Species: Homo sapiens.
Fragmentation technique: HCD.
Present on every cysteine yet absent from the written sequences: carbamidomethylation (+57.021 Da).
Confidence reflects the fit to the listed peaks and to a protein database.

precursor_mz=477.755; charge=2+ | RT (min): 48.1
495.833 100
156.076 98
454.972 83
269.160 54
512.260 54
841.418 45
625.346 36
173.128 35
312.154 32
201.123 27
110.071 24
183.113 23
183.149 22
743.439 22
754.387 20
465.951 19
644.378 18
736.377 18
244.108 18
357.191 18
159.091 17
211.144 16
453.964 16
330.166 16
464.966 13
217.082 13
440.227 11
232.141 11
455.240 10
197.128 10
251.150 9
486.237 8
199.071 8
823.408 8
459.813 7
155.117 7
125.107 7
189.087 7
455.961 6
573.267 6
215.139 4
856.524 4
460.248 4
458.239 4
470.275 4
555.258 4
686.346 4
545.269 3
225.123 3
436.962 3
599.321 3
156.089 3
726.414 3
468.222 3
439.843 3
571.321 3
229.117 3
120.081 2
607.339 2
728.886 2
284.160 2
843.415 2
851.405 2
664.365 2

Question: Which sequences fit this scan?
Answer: LSELGWLH
ID confidence: 99%

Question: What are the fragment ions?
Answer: 156.076 = y1; 269.160 = y2; 512.260 = y4; 841.418 = y7; 625.346 = y5; 173.128 = a2; 312.154 = b3-H2O; 201.123 = b2; 110.071 = imm(H); 183.113 = b2-H2O; 754.387 = y6; 736.377 = y6-H2O; 244.108 = int(GW); 357.191 = int(LGW); 159.091 = imm(W); 330.166 = b3; 217.082 = int(SE); 455.240 = y3; 251.150 = y2-H2O; 486.237 = int(ELGW); 199.071 = int(SE-H2O); 823.408 = y7-H2O; 189.087 = int(SE-CO); 470.275 = int(LGWL); 686.346 = b6

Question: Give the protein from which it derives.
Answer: Gamma-tubulin complex component 3 (TUBGCP3, Q96CW5), residues 294 to 301.

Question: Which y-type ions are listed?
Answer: y1, y2, y3, y4, y5, y6 and y7.